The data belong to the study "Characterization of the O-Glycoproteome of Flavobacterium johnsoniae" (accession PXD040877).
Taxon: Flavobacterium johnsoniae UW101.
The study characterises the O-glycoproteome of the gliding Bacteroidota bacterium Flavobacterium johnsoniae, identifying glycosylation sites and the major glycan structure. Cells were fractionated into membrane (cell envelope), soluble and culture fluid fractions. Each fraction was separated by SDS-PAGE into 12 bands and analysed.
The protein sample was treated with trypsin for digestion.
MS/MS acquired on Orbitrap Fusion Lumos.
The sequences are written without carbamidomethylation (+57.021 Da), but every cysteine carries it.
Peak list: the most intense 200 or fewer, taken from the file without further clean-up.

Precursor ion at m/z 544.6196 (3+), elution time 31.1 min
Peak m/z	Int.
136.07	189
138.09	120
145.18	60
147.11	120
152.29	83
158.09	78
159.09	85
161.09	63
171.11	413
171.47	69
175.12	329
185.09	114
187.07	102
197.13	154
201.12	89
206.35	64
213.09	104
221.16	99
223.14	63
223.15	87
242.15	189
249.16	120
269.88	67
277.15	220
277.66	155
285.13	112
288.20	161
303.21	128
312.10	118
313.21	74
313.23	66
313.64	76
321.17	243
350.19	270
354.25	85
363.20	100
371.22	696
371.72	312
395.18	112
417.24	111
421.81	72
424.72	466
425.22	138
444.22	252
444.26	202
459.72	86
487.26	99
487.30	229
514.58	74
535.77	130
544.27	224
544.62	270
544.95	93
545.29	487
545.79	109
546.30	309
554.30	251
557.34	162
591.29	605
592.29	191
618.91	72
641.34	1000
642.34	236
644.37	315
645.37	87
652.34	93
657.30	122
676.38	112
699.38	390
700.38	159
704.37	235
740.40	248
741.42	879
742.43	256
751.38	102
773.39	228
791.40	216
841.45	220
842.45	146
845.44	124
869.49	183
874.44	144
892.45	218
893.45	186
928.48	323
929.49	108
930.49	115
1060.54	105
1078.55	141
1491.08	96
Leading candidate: ARSEFLSTVSHELR 99%
Modifications: none
Monoisotopic mass: 1630.8427 Da
Precursor error: -3.5 ppm
Backbone bonds with an ion: 11 of 13
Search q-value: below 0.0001
Species: Flavobacterium johnsoniae
Precursor neutral mass: 1630.837 Da
Assignments:
158.09	b3++
175.12	y1
288.20	y2
321.17	y5++
417.24	y3
444.22	b4
487.26	b9-H2O++
544.62	p+++
544.95	p+++ M+1
554.30	y4
591.29	b5
592.29	b5 M+1
641.34	y5
642.34	y5 M+1
676.38	a6
704.37	b6
740.40	y6
773.39	b7-H2O
791.40	b7
841.45	y7
874.44	b8-H2O
892.45	b8
893.45	b8 M+1
928.48	y8
929.49	y8 M+1
930.49	y8 M+2
1060.54	b10-H2O
1078.55	b10